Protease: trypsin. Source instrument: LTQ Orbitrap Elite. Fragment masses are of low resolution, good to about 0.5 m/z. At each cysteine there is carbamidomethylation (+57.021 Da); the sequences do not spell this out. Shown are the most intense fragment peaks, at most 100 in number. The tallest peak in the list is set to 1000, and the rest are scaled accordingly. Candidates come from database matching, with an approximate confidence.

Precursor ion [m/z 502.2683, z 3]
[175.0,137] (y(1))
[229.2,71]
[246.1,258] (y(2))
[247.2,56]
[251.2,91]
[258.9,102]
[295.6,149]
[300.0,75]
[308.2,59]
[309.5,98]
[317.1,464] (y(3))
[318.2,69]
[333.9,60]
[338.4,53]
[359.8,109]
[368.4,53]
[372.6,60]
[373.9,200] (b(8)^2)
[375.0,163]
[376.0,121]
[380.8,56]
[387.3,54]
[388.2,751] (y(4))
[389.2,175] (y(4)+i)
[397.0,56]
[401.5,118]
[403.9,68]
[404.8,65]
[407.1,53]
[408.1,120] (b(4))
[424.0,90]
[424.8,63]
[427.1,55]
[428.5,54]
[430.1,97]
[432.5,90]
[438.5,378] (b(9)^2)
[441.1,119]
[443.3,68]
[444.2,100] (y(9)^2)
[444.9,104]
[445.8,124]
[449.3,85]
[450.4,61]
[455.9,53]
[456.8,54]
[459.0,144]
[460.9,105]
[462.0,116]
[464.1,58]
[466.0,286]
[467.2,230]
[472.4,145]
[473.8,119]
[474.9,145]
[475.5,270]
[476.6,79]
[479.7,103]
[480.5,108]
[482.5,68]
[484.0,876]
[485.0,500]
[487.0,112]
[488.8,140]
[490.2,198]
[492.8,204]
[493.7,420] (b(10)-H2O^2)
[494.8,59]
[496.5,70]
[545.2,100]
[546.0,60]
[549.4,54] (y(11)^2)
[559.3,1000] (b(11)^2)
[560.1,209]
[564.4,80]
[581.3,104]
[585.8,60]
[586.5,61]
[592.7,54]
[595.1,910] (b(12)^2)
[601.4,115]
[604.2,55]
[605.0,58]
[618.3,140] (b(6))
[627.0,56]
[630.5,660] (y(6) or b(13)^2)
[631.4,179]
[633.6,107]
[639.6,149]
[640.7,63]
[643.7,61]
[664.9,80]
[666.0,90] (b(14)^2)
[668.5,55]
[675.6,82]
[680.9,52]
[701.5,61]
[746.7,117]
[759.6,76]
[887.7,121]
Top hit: VHGNPLGAEEIAAAR, 99%
Modifications: none | Theoretical neutral mass: 1503.7794 Da | Explained intensity: 39% | Cleavages seen: 8 of 14 | Measured neutral mass: 1503.783 Da | Residues whose order the peaks leave open: V1-N4, P5-L6, G7-A8, E10-I11